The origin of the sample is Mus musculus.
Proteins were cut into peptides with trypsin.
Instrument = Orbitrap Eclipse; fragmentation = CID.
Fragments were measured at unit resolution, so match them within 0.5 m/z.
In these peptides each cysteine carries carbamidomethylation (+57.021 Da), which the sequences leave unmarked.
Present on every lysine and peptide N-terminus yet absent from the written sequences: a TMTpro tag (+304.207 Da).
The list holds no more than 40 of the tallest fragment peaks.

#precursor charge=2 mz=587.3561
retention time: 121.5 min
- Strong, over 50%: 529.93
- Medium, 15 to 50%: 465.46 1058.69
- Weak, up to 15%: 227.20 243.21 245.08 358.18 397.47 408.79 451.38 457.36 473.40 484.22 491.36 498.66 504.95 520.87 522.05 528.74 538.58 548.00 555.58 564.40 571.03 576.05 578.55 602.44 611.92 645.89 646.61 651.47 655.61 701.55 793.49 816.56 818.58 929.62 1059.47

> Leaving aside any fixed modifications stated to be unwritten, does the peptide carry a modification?
The answer is no.

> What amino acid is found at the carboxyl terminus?
It is proline (P).

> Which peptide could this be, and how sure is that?
* AILVDLEP, probability 0.99

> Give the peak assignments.
y(3) (358.18) | b(3) (602.44) | b(4) (701.55) | b(5) (816.56) | b(6) (929.62) | b(7) (1058.69) | y(2)-H2O (227.20) | precursor-H2O^2 (578.55)